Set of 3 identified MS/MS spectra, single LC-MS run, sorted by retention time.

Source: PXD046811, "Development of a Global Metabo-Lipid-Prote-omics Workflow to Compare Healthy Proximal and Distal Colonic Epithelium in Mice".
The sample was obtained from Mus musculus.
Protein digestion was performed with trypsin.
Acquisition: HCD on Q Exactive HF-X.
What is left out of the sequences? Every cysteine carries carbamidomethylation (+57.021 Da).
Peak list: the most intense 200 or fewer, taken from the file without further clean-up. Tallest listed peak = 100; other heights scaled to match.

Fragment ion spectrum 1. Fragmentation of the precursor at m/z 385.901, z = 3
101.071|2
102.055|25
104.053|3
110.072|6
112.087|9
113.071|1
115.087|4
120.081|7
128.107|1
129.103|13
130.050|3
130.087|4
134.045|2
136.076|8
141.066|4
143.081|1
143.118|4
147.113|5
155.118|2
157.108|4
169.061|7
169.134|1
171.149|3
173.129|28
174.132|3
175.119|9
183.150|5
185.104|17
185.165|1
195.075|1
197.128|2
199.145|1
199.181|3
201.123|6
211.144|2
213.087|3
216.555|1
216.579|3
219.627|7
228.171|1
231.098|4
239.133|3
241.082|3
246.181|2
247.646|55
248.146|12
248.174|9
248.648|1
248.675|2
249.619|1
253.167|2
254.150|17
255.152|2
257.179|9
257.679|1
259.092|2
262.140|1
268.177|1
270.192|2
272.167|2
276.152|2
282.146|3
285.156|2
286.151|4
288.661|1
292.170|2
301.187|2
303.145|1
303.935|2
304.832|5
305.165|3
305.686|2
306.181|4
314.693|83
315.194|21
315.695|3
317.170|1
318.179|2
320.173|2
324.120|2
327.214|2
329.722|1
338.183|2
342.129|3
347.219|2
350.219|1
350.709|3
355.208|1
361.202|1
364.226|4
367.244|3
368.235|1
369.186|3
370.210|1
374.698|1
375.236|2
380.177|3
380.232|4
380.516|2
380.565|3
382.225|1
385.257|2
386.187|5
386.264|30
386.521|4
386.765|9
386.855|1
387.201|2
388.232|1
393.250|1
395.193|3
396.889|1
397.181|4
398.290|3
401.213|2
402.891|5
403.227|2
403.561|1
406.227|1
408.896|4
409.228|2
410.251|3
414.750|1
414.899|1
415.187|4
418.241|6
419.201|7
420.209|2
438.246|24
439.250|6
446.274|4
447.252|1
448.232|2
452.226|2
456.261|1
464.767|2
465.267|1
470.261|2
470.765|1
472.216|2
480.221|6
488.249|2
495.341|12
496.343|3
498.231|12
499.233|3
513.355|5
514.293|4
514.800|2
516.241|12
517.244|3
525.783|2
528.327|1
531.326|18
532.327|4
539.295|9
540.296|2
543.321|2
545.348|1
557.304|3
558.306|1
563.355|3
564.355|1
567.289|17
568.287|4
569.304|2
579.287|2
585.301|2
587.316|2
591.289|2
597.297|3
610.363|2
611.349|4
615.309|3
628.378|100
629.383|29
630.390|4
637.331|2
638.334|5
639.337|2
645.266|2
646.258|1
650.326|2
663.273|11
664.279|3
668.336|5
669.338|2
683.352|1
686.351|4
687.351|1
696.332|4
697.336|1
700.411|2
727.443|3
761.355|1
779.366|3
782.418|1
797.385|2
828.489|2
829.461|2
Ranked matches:
1. KVVEHGLFVK (prob. 0.90)
Elemental formula: C55H90N14O13; Protein: Ubiquitin carboxyl-terminal hydrolase 4 (Usp4, P35123); Order taken from the database: G6-L7
Peak labels: 147.113 y(1); 246.181 y(2); 393.250 y(3); 197.128 y(3)^2; 563.355 y(5); 700.411 y(6); 350.709 y(6)^2; 829.461 y(7); 464.767 y(8)^2; 514.293 y(9)^2; 228.171 b(2); 382.225 b(7)^2; 129.103 y(1)-H2O; 130.087 y(1)-NH3; 406.227 y(7)-H2O^2; 456.261 y(8)-NH3^2; 211.144 b(2)-NH3; 155.118 b(3)-H2O^2; 288.661 b(5)-NH3^2; 317.170 b(6)-NH3^2; 447.252 b(8)-NH3^2; 380.232 parent-NH3^3; 102.055 E immonium; 110.072 H immonium; 120.081 F immonium; 380.565 parent-NH3^3 M+1; 465.267 y(8)^2 M+1; 564.355 y(5) M+1
Further peaks fit a co-eluting peptide: GHAVSYPASIR/3 at m/z 386.54, with 175.119 y(1); 375.236 y(3); 446.274 y(4); 452.226 b(5); 543.321 y(5)

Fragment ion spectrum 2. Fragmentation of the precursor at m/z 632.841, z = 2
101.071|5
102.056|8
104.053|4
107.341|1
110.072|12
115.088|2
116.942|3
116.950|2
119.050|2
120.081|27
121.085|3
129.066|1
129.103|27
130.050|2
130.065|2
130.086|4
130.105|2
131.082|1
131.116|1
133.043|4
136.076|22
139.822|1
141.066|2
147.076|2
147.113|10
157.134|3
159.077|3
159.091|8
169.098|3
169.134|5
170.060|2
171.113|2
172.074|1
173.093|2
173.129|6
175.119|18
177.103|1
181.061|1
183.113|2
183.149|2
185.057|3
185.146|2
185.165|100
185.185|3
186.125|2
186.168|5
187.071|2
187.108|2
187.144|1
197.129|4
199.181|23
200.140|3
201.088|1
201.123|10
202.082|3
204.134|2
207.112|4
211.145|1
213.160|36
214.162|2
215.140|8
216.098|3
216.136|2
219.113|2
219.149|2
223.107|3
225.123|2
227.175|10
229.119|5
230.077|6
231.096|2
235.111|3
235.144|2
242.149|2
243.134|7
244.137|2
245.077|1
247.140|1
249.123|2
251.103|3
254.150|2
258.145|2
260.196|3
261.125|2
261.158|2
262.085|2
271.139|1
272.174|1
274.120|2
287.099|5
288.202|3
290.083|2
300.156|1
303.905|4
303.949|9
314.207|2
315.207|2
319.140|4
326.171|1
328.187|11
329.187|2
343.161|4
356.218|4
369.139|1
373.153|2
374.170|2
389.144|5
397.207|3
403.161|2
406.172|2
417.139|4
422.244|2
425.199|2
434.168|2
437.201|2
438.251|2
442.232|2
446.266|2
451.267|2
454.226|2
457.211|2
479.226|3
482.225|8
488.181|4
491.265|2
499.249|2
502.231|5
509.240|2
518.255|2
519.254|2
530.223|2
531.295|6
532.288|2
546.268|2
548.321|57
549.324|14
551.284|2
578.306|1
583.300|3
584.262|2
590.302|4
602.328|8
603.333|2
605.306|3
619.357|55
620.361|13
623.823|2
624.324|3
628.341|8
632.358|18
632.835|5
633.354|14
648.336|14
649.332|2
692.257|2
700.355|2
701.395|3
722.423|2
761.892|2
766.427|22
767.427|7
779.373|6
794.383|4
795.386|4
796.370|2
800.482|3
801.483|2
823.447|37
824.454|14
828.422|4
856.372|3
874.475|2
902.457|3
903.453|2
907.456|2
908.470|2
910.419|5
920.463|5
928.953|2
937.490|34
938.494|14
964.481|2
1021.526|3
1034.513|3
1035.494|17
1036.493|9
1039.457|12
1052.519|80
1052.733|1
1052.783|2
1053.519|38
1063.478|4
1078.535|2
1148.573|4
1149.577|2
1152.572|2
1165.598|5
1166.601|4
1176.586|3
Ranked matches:
1. VLDNGFAPYLR (prob. 0.99)
Elemental formula: C59H89N15O16; Protein: Polypeptide N-acetylgalactosaminyltransferase 12 (Galnt12, Q8BGT9); Order taken from the database: none
Peak labels: 175.119 y(1); 288.202 y(2); 451.267 y(3); 548.321 y(4); 619.357 y(5); 766.427 y(6); 823.447 y(7); 937.490 y(8); 1052.519 y(9); 1165.598 y(10); 583.300 y(10)^2; 213.160 b(2); 328.187 b(3); 442.232 b(4); 499.249 b(5); 531.295 y(4)-NH3; 602.328 y(5)-NH3; 920.463 y(8)-NH3; 1034.513 y(9)-H2O; 1035.494 y(9)-NH3; 1148.573 y(10)-NH3; 425.199 b(4)-NH3; 482.225 b(5)-NH3; 185.165 a(2); 624.324 parent-NH3^2; 632.835 parent^2; 169.098 internal-AP; 172.074 internal-NG; 201.123 internal-LD-CO; 202.082 internal-DN-CO; 219.113 internal-FA; 229.119 internal-LD; 230.077 internal-DN; 261.125 internal-PY; 287.099 internal-DNG; 319.140 internal-NGF; 343.161 internal-LDN; 434.168 internal-DNGF; 479.226 internal-FAPY; 120.081 F immonium; 136.076 Y immonium; 121.085 F immonium M+1; 186.168 a(2) M+1; 214.162 b(2) M+1; 329.187 b(3) M+1; 549.324 y(4) M+1; 603.333 y(5)-NH3 M+1; 620.361 y(5) M+1; 767.427 y(6) M+1; 824.454 y(7) M+1; 938.494 y(8) M+1; 1036.493 y(9)-NH3 M+1; 1053.519 y(9) M+1; 1149.577 y(10)-NH3 M+1; 1166.601 y(10) M+1
Further peaks fit a co-eluting peptide: IIEMMPEFQK/2 at m/z 633.31, with 147.113 y(1); 227.175 b(2); 356.218 b(3); 551.284 y(4); 648.336 y(5); 779.373 y(6); 910.419 y(7); 1039.457 y(8)

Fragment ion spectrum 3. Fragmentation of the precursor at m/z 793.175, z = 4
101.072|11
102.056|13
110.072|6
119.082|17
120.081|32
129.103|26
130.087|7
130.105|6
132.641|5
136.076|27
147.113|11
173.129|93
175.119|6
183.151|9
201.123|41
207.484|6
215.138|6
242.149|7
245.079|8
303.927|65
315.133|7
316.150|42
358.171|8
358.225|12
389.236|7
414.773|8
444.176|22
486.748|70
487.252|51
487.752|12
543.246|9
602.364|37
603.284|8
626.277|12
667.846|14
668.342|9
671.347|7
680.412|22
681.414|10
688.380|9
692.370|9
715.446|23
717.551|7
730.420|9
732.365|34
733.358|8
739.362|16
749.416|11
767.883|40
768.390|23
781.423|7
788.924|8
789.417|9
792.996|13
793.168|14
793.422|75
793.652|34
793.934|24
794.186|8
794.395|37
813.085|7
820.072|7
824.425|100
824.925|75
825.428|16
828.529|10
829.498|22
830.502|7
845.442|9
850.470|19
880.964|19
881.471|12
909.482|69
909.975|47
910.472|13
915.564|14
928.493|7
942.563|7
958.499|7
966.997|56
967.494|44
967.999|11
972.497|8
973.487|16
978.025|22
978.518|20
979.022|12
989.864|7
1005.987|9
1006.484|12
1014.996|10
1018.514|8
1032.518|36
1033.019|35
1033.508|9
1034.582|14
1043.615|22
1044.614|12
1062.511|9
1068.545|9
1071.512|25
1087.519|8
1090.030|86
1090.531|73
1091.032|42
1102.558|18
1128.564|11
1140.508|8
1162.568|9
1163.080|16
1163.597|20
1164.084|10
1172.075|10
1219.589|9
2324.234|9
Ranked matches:
1. ERVEAFLGAELCQEAHSTILSILGQAAKK (prob. 0.90)
Elemental formula: C138H229N39O44S; Protein: Glutathione S-transferase theta-2 (Gstt2, Q61133); Order taken from the database: E1-F6, G8-E10, C12-T18, G24-K28
Peak labels: 147.113 y(1); 602.364 y(6); 715.446 y(7); 358.225 y(7)^2; 828.529 y(8); 414.773 y(8)^2; 915.564 y(9); 978.025 y(18)^2; 1034.582 y(19)^2; 732.365 b(6); 845.442 b(7); 1102.558 b(10); 1014.996 b(18)^2; 1071.512 b(19)^2; 129.103 y(1)-H2O; 130.087 y(1)-NH3; 358.171 b(6)-NH3^2; 1005.987 b(18)-H2O^2; 1062.511 b(19)-H2O^2; 1162.568 b(21)-H2O^2; 1163.080 b(21)-NH3^2; 1219.589 b(22)-NH3^2; 102.056 a(1); 788.924 parent-NH3^4; 242.149 internal-LGA; 101.072 Q immonium; 110.072 H immonium; 120.081 F immonium; 130.105 y(1)-H2O M+1; 1006.484 b(18)-H2O^2 M+1